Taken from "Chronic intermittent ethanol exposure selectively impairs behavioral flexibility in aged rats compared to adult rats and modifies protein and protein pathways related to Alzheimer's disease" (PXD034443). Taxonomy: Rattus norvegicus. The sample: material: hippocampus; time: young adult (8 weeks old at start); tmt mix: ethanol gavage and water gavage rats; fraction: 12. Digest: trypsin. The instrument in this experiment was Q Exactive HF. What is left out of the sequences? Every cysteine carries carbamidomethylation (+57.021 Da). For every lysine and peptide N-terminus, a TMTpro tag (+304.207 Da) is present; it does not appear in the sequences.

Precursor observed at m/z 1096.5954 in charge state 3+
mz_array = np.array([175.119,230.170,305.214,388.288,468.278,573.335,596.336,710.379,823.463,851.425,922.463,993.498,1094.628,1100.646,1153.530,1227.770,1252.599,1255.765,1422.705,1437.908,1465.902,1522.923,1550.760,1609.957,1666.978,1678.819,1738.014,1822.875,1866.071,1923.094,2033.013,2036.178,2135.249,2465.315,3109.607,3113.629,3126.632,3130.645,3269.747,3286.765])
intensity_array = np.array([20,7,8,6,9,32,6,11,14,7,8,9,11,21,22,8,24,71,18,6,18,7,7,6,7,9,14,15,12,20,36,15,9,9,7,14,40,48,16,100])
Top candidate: YQNLKPIGSGAQGIVCAAYDAVLDR
Posterior probability: 0.99
Alternative assignments: none close
Mods: only the fixed ones; Elemental formula: C133[13C]14H237N35[15N]4O43S; Calculated monoisotopic mass: 3286.7629 Da; Precursor error: +0.4 ppm; Cleavages seen: 19 of 24; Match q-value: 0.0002; Residues the ladder does not order: P6-I7, Y19-D20, A21-D24
Ion assignments: y1 175.119; y5 573.335; y7 851.425; y8 922.463; y9 993.498; y10 1153.530; y11 1252.599; y13 1422.705; y14 1550.760; y16 1678.819; y18 1822.875; y20 2033.013; y21 2465.315; b1 468.278; b2 596.336; b3 710.379; b4 823.463; b5 1255.765; b7 1465.902; b8 1522.923; b9 1609.957; b10 1666.978; b11 1738.014; b12 1866.071; b13 1923.094; b14 2036.178; b15 2135.249; a5 1227.770; a7 1437.908; cleaved tag 305.214